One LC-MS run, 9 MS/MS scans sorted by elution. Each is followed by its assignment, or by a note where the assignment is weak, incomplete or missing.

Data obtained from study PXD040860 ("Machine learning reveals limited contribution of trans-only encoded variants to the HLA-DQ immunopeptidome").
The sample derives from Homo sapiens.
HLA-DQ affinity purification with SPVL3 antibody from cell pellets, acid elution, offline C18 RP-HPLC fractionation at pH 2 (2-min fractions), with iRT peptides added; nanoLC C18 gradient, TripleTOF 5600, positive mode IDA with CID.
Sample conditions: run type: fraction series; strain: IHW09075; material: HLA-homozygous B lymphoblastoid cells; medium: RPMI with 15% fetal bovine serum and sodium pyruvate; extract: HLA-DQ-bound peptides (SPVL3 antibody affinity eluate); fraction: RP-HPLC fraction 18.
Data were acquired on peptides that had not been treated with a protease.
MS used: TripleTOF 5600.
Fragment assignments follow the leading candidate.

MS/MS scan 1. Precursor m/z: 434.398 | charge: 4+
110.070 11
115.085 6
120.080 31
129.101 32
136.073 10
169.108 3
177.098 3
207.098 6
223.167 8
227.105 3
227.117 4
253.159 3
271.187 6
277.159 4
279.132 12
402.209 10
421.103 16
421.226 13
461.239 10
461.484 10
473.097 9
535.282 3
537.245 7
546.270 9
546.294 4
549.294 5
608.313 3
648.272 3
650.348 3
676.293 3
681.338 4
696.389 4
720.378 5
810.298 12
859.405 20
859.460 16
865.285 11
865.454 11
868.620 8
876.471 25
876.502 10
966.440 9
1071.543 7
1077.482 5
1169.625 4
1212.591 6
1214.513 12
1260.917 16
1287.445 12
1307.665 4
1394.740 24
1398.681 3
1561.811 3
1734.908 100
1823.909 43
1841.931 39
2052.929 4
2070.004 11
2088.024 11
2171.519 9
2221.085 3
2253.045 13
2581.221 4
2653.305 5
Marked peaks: none made
Proposed peptides: unidentified
Measured neutral mass: 1733.563 Da

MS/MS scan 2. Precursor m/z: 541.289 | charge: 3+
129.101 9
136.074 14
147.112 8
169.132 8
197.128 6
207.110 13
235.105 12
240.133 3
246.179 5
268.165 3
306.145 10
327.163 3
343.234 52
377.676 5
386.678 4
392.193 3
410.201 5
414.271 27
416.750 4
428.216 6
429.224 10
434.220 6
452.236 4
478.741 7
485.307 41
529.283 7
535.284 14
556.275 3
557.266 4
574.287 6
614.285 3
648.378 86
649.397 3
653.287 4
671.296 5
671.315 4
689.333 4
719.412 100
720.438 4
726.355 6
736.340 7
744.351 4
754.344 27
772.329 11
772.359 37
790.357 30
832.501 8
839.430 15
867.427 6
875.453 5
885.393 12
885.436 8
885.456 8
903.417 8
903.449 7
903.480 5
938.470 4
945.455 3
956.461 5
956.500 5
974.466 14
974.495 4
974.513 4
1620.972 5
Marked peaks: none made
Proposed peptides: none found
Measured neutral mass: 1620.845 Da

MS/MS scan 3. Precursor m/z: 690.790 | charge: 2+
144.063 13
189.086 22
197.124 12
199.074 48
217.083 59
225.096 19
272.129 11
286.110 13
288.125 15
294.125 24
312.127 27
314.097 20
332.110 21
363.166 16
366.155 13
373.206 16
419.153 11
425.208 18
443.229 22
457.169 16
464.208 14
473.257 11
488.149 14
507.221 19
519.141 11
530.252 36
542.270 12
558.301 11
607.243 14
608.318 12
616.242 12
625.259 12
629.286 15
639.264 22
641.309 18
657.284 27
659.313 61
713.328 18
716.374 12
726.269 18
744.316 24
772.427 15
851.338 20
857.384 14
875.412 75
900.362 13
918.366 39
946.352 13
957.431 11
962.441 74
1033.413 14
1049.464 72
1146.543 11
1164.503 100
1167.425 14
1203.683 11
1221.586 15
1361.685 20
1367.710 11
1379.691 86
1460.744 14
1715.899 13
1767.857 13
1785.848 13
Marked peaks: 443.229 y4, 530.252 y5 +S, 659.313 y6 +E, 772.427 y7 +L, 875.412 y8 +C, 962.441 y9 +S, 1049.464 y10 +S, 1164.503 y11 +D, 217.083 b2 +DT, 332.110 b3 +D, 419.153 b4 +S, 851.338 b8, 625.259 b12²⁺, 425.208 y4-H2O, 641.309 y6-H2O, 857.384 y8-H2O, 199.074 b2-H2O, 314.097 b3-H2O, 488.149 b5-H2O, 616.242 b12-H2O²⁺, 189.086 a2
Proposed peptides:
  DTDSSCLESHSSL	almost certain
Modified residues: none | Formula: C53H85N15O26S | Calculated monoisotopic mass: 1379.5511 Da | Organism: Homo sapiens | Measured neutral mass: 1379.565 Da

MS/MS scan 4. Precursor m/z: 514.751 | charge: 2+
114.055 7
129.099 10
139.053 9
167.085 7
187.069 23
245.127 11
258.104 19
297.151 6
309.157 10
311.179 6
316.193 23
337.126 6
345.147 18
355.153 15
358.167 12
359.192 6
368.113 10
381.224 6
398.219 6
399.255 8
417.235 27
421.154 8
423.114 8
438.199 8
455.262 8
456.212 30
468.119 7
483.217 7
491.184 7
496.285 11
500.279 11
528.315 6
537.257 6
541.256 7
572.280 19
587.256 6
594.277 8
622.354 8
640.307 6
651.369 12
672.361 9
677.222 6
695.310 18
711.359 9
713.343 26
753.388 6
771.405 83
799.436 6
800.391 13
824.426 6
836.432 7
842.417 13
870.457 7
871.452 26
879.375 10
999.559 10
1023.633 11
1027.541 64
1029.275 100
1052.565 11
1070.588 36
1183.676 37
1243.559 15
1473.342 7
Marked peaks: 316.193 y3 +PSL, 417.235 y4 +T, 771.405 y8, 842.417 y9 +A, 187.069 b2 +GE, 258.104 b3 +A, 355.153 b4 +P, 483.217 b6 +GA, 753.388 y8-H2O, 824.426 y9-H2O, 695.310 b8-H2O, 879.375 b10-H2O, 297.151 APGA internal, 456.212 PGAET internal
Proposed peptides:
  GEAPGAETPSL	almost certain
Modified residues: none | Formula: C43H69N11O18 | Calculated monoisotopic mass: 1027.4822 Da | Organism: Homo sapiens | Measured neutral mass: 1027.487 Da

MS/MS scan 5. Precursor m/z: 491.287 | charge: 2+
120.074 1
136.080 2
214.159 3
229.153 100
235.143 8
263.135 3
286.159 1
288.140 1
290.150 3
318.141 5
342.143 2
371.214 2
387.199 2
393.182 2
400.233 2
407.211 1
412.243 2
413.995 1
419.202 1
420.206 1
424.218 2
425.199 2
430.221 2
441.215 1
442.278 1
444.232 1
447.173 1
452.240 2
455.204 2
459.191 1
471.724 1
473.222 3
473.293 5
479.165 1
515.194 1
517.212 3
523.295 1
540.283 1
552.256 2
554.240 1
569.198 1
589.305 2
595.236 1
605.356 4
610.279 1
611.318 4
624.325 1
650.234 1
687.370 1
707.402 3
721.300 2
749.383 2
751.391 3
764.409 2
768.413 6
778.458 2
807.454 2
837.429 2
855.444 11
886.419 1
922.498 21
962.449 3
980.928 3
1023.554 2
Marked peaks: none made
Proposed peptides: no reliable match
Measured neutral mass: 980.559 Da

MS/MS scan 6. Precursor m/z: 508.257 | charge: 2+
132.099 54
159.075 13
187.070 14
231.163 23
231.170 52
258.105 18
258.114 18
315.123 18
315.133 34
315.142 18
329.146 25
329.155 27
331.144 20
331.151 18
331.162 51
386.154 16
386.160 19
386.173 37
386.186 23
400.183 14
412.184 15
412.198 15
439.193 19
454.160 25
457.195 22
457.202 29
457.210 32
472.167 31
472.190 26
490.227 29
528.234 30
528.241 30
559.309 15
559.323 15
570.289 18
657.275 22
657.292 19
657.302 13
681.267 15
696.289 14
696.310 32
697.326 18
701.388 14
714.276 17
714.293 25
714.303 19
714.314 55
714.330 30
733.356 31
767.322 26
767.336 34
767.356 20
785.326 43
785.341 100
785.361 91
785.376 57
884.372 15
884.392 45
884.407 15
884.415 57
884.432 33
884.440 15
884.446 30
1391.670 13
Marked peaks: 132.099 y1 +L, 231.170 y2 +V, 559.309 y6, 701.388 y8 +AA, 187.070 b2 +DA, 315.133 b3 +Q, 386.173 b4 +A, 457.202 b5 +A, 528.241 b6 +A, 657.292 b7 +E, 714.303 b8 +G, 785.341 b9 +A, 884.407 b10 +V, 439.193 b5-H2O, 696.289 b8-H2O, 767.336 b9-H2O, 159.075 a2, 258.105 AEG internal, 329.146 AAEG internal
Proposed peptides:
  DAQAAAEGAVL	almost certain
Modified residues: none | Formula: C42H70N12O17 | Calculated monoisotopic mass: 1014.4982 Da | Organism: Homo sapiens | Measured neutral mass: 1014.499 Da

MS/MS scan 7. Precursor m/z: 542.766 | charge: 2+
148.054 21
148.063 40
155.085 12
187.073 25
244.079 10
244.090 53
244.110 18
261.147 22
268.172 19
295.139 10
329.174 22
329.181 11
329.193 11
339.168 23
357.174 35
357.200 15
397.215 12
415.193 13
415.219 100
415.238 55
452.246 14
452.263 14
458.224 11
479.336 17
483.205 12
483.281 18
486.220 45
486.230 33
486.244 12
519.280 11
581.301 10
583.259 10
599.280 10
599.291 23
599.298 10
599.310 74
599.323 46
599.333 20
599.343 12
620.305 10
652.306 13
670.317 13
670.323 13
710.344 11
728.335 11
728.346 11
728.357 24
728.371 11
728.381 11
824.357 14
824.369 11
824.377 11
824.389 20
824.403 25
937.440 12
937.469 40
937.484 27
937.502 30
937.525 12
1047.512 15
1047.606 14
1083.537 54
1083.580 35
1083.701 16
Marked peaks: 148.063 y1 +E, 261.147 y2 +L, 415.219 y4 +PG, 599.298 y6 +PS, 728.346 y7 +E, 187.073 b2 +DA, 244.090 b3 +G, 357.174 b4 +L, 486.220 b5 +E, 583.259 b6 +P, 670.317 b7 +S, 824.377 b9 +PG, 937.469 b10 +L, 397.215 y4-H2O, 581.301 y6-H2O, 710.344 y7-H2O, 339.168 b4-H2O, 652.306 b7-H2O, 329.181 a4, 458.224 a5, 452.246 PSPGL internal
Proposed peptides:
  DAGLEPSPGLE	almost certain
Modified residues: none | Formula: C46H73N11O19 | Calculated monoisotopic mass: 1083.5084 Da | Organism: Homo sapiens | Measured neutral mass: 1083.517 Da

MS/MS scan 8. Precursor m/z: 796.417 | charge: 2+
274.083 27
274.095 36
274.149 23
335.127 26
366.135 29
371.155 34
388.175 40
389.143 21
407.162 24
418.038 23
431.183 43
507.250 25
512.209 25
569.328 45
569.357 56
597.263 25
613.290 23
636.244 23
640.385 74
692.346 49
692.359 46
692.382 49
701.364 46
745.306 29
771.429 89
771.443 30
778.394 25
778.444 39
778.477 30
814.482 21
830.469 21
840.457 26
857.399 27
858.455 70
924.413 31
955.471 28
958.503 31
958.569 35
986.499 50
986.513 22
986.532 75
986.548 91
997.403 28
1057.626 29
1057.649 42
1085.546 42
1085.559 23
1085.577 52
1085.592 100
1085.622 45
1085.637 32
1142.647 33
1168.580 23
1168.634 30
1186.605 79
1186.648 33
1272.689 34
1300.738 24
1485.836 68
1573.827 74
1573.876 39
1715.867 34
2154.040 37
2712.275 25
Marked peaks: 701.364 y6, 814.482 y7 +L, 986.532 y9 +TA, 1085.592 y10 +V, 1142.647 y11 +G, 507.250 b5, 778.394 b8 +VTA, 692.382 b13-H2O²⁺
Proposed peptides:
  HQPSGVTALTPRRDG	more likely than not
Measured neutral mass: 1590.819 Da

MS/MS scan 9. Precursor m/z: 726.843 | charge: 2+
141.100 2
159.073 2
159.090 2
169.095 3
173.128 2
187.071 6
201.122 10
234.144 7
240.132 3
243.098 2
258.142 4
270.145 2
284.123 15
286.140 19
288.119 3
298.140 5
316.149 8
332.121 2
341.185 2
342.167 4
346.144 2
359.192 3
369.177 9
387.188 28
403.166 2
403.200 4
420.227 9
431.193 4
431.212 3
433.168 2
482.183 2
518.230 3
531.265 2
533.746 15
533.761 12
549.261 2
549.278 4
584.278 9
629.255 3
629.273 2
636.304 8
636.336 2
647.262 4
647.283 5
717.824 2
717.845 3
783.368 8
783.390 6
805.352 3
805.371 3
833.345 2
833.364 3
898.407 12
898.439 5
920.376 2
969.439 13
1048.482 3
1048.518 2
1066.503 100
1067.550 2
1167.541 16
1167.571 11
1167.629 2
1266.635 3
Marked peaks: none made
Proposed peptides: no reliable match
Measured neutral mass: 1451.671 Da